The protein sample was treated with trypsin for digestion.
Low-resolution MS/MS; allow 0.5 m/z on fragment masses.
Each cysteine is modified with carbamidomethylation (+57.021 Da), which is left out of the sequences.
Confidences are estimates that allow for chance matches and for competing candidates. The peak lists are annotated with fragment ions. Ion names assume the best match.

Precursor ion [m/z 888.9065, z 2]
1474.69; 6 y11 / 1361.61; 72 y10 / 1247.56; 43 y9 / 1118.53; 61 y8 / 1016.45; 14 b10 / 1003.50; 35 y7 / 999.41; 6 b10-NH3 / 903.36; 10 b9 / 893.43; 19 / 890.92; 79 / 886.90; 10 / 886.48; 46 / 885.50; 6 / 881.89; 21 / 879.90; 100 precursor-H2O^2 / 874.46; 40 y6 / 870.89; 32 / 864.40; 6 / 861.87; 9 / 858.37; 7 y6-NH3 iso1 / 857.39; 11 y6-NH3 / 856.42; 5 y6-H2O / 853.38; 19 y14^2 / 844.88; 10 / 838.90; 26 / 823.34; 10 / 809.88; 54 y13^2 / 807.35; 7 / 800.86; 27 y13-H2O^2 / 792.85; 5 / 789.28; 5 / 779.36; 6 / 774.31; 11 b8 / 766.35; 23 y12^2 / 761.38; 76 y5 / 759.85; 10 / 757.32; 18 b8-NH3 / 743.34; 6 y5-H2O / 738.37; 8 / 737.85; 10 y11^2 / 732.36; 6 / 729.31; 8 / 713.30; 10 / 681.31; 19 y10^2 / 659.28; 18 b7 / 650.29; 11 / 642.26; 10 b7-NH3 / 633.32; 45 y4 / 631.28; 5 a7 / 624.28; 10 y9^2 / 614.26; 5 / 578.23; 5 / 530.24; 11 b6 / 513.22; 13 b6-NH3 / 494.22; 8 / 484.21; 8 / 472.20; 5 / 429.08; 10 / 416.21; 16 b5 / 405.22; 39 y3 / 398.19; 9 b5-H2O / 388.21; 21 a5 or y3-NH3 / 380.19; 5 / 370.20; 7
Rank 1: ASSGLNEDEIQK(+100.02)MVR, probability 0.90
Mods: succinylation on K12; Calculated monoisotopic mass: 1775.8360 Da; Mass error: -21.1 ppm; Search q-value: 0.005; Order not fixed by the main ion series: M13-R15